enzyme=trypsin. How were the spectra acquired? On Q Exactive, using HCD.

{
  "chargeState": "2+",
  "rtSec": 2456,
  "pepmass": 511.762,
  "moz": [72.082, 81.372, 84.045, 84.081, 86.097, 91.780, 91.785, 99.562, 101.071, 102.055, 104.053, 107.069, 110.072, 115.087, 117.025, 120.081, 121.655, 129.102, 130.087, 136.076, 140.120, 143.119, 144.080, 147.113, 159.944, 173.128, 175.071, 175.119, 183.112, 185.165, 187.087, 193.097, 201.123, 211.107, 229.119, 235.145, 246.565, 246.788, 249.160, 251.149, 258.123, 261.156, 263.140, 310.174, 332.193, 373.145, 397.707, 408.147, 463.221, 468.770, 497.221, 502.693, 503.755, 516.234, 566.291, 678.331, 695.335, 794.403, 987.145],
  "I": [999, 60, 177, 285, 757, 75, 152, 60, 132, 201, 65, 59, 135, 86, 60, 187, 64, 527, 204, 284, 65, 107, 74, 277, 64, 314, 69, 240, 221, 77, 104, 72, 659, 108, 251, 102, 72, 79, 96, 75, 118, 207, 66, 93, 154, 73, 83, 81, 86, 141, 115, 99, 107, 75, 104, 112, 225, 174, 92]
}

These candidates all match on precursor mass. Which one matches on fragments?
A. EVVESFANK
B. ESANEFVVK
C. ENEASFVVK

A = EVVESFANK.

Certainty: near certain
Fragment matches:
y1: 147.11
y2: 261.16
y3: 332.19
y5: 566.29
y6: 695.34
y7: 794.40
y7 2+: 397.71
b2: 229.12
y1-H2O: 129.10
y1-NH3: 130.09
b2-H2O: 211.11
b3-H2O: 310.17
a1: 102.06
a2: 201.12
internal VESF: 463.22
imm. V: 72.08
imm. E-H2O: 84.05
imm. K-NH3: 84.08
imm. F: 120.08